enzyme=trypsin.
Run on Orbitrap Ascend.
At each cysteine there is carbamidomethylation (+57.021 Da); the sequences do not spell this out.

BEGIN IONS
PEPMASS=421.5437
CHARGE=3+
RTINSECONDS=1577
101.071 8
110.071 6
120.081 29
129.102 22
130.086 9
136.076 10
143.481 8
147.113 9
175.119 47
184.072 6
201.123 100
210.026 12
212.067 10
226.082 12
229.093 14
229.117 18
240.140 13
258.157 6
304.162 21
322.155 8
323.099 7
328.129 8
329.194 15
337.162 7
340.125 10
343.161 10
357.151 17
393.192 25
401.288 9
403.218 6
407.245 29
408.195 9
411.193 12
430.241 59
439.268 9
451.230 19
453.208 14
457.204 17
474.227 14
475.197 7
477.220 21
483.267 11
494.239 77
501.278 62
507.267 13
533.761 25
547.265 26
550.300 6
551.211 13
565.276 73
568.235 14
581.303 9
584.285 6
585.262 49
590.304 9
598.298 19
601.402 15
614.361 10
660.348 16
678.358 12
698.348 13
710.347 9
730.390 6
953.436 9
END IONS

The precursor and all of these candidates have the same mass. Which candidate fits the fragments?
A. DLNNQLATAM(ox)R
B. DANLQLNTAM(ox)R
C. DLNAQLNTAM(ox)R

A, that is, DLNNQLATAM(ox)R.

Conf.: high
Explained peaks: 101.071 = imm(Q); 175.119 = y1; 201.123 = a2; 229.093 = NN internal; 229.117 = b2; 258.157 = y2-CH4SO; 322.155 = y2; 329.194 = y3-CH4SO; 343.161 = b3; 357.151 = NNQ internal; 393.192 = y3; 430.241 = y4-CH4SO; 457.204 = b4; 494.239 = y4; 501.278 = y5-CH4SO; 547.265 = y5-H2O; 565.276 = y5; 568.235 = b5-NH3; 585.262 = b5; 614.361 = y6-CH4SO; 660.348 = y6-H2O; 678.358 = y6; 698.348 = b6